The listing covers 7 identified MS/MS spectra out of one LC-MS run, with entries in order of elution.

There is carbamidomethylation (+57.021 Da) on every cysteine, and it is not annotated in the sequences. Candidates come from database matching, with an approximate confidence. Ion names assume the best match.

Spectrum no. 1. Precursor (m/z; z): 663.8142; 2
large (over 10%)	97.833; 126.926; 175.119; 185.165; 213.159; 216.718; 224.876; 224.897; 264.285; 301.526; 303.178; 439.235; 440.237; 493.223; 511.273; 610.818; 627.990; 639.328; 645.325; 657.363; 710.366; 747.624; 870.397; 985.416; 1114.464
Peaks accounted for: 175.119 y1 +R; 303.178 y3 +GA; 440.237 y4 +H; 511.273 y5 +A; 639.328 y6 +Q; 710.366 y7 +A; 870.397 y8 +C; 985.416 y9 +D; 493.223 y9(2+); 1114.464 y10 +E; 213.159 b2 +VL; 185.165 a2
Ranked matches:
#1 VLEDCAQAHGAR (99%)

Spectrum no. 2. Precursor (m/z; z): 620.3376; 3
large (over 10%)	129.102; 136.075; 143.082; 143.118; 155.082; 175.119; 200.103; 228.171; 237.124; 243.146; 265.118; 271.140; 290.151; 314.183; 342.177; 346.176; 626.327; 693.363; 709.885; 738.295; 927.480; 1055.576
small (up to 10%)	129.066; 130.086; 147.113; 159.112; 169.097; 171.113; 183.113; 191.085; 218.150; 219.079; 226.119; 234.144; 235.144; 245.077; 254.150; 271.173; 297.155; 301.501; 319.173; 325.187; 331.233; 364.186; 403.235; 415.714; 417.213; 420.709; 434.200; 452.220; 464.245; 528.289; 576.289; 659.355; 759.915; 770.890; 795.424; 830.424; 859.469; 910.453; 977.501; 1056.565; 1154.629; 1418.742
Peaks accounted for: 175.119 y1 +R; 452.220 y3 +YN; 693.363 y6 +GAL; 830.424 y7 +H; 415.714 y7(2+); 927.480 y8 +P; 464.245 y8(2+); 1055.576 y9 +K; 528.289 y9(2+); 1154.629 y10 +V; 659.355 y11(2+) +Y; 1418.742 y12 +T; 709.885 y12(2+); 143.082 b2 +AA; 200.103 b3 +G; 271.140 b4 +A; 342.177 b5 +A; 910.453 y8-17; 243.146 a4; 314.183 a5; 129.066 int. AG; 143.118 int. AV-28; 171.113 int. AV; 228.171 int. VK; 237.124 int. TY-28; 265.118 int. TY; 346.176 int. VTY-18; 364.186 int. VTY; 136.075 imm Y
Ranked matches:
#1 AAGAAVTYVKPHGALYNR (99%)

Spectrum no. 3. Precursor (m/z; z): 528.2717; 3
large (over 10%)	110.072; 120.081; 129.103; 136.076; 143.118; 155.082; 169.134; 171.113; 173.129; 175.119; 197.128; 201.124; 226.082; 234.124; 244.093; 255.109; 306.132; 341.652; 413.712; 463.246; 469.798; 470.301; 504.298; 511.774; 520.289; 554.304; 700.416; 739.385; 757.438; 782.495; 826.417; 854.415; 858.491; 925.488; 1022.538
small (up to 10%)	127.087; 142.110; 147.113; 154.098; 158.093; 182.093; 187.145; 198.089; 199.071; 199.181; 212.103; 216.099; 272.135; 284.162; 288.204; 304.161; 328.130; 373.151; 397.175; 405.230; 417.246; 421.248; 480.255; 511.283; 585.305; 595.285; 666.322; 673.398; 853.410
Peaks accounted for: 175.119 y1 +R; 304.161 y2 +E; 417.246 y3 +L; 554.304 y4 +H; 739.385 y6 +GQ; 826.417 y7 +S; 413.712 y7(2+); 925.488 y8 +V; 463.246 y8(2+); 1022.538 y9 +P; 511.774 y9(2+); 585.305 y10(2+) +F; 171.113 b2 +AV; 158.093 y1-17; 397.175 b4-17; 143.118 a2; 169.134 int. PV-28; 197.128 int. PV; 216.099 int. EN-28; 226.082 int. EN-18; 244.093 int. EN; 284.162 int. PVS; 110.072 imm H; 120.081 imm F
Ranked matches:
#1 AVENFPVSGQHLER (99%)

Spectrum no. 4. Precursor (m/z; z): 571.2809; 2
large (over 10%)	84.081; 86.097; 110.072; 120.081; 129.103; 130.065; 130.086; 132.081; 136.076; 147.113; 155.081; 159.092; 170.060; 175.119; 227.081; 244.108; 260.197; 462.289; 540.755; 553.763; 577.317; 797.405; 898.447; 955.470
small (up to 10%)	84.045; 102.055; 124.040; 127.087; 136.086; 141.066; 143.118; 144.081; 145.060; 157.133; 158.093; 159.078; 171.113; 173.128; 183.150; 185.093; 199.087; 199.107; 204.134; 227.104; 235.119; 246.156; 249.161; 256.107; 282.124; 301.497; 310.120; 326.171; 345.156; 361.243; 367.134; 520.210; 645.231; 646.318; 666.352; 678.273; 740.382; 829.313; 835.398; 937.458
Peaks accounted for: 147.113 y1 +K; 260.197 y2 +L; 361.243 y3 +T; 462.289 y4 +T; 577.317 y5 +D; 740.382 y6 +Y; 797.405 y7 +G; 898.447 y8 +T; 955.470 y9 +G; 244.108 b2 +WG; 345.156 b3 +T; 129.103 y1-18; 130.086 y1-17; 937.458 y9-18; 141.066 int. GT-18; 159.078 int. GT; 84.081 imm K-17; 86.097 imm L/I; 136.076 imm Y; 159.092 imm W
Ranked matches:
#1 WGTGYDTTLK (99%)

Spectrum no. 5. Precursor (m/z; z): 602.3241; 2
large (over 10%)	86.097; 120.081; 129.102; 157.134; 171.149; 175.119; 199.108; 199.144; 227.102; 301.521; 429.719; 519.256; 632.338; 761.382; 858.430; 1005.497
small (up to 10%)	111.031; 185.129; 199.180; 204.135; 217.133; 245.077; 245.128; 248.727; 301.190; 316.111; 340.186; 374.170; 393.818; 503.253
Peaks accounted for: 175.119 y1 +R; 519.256 y4 +TQD; 632.338 y5 +L; 761.382 y6 +E; 858.430 y7 +P; 429.719 y7(2+); 1005.497 y8 +F; 503.253 y8(2+); 199.144 b2 +VV; 171.149 a2; 199.108 int. PE-28; 217.133 int. FP-28; 227.102 int. PE; 245.128 int. FP; 340.186 int. PEL; 374.170 int. FPE; 86.097 imm L/I; 120.081 imm F
Ranked matches:
#1 VVFPELTQDR (99%)

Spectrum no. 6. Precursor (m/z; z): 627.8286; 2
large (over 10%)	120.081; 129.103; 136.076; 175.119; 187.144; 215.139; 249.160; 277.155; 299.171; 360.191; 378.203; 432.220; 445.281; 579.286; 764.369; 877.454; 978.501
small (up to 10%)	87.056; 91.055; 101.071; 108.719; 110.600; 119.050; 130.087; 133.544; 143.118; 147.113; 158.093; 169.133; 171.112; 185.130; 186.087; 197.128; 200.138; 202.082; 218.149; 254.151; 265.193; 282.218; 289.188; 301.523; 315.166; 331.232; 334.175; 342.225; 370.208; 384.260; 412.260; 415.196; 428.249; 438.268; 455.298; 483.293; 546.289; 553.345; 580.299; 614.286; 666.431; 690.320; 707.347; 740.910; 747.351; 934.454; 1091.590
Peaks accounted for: 175.119 y1 +R; 432.220 y4 +GAE; 579.286 y5 +F; 707.347 y6 +Q; 764.369 y7 +G; 877.454 y8 +I; 978.501 y9 +T; 1091.590 y10 +L; 277.155 b2 +YL; 378.203 b3 +T; 158.093 y1-17; 415.196 y4-17; 690.320 y6-17; 360.191 b3-18; 249.160 a2; 143.118 int. IG-28; 171.112 int. IG; 186.087 int. GQ; 187.144 int. LT-28; 197.128 int. LT-18; 215.139 int. LT; 299.171 int. IGQ; 101.071 imm Q; 120.081 imm F; 136.076 imm Y
Ranked matches:
#1 YLTIGQFGAER (99%)

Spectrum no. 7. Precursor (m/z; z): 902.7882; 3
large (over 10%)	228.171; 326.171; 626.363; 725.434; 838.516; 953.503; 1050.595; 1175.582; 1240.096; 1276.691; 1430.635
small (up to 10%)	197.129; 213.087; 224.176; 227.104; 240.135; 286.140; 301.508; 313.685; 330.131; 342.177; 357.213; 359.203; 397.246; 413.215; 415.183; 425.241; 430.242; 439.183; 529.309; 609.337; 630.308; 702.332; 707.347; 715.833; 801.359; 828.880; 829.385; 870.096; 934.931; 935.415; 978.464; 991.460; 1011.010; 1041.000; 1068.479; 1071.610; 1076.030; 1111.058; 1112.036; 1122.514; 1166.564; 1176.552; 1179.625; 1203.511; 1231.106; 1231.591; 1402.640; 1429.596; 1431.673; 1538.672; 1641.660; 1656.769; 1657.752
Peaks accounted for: 359.203 y3 +PSR; 430.242 y4 +A; 529.309 y5 +V; 626.363 y6 +P; 313.685 y6(2+); 725.434 y7 +V; 838.516 y8 +L; 1050.595 y10 +PD; 1179.625 y11 +E; 1276.691 y12 +P; 953.503 y16(2+); 1011.010 y17(2+) +D; 1111.058 y19(2+) +AE; 1175.582 y20(2+) +E; 1240.096 y21(2+) +E; 228.171 b2 +VK; 357.213 b3 +E; 801.359 b7; 715.833 b11(2+); 1656.769 b13 +PE; 828.880 b13(2+); 934.931 b15(2+) +PD; 991.460 b16(2+) +L; 1041.000 b17(2+) +V; 342.177 y3-17; 413.215 y4-17; 609.337 y6-17; 1166.564 y20-18(2+); 1231.591 y21-17(2+); 197.129 int. VP; 213.087 int. PD; 227.104 int. PE; 326.171 int. PDL; 330.131 int. EEA; 425.241 int. PDLV; 439.183 int. PEPD; 630.308 int. YRYF; 829.385 b13(2+) M+1
Ranked matches:
#1 VKEEAEDYRYFPEPDLVPVAPSR (99%)

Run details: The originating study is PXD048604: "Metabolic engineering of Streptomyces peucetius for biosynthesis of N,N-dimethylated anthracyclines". The sample was sourced from Streptomyces peucetius subsp. caesius. Proteolysis: trypsin. Which instrument and fragmentation? Q Exactive HF and HCD.